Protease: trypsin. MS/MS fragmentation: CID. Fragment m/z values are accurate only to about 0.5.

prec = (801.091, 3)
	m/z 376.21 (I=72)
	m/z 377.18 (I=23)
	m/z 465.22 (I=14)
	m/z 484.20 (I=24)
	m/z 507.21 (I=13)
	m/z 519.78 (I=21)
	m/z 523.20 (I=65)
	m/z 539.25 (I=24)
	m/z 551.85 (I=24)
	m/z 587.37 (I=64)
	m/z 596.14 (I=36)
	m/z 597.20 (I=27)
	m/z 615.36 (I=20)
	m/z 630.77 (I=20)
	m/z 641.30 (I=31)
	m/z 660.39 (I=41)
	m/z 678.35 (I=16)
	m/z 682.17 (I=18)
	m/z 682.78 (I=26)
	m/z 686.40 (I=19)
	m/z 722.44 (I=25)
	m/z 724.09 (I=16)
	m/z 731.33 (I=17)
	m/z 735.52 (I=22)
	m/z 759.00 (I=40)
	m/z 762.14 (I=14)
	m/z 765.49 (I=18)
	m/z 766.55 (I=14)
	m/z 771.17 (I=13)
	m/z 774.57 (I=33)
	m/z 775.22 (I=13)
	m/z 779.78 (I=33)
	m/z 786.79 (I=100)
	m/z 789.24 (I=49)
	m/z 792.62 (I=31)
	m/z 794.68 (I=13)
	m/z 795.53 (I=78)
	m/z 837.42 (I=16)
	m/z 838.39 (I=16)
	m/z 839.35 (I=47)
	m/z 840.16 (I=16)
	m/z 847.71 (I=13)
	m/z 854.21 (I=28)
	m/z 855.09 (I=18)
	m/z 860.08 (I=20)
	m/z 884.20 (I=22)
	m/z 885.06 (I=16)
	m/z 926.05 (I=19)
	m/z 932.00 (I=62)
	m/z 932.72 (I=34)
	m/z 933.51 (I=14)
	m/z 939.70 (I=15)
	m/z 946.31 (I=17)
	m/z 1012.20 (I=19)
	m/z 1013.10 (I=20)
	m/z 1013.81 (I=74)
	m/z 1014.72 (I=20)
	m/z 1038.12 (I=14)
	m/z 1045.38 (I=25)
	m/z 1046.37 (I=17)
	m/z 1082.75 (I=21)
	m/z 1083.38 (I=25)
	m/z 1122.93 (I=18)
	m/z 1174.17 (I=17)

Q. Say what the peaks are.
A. y1 = 376.21, y2 = 539.25, y3 = 596.14, y5 = 884.20, y11++ = 735.52, b4 = 641.30, b7 = 1045.38, b8++ = 551.85, b9++ = 587.37, b10++ = 630.77, b13++ = 839.35, b15++ = 932.00, b16++ = 1013.81, b11-H2O++ = 686.40, y1 M+1 = 377.18, y5 M+1 = 885.06, b7 M+1 = 1046.37

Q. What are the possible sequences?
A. (tmt)-LNIAYQIGASEQC(cam)QGYK(tmt)
Probability correct: 0.99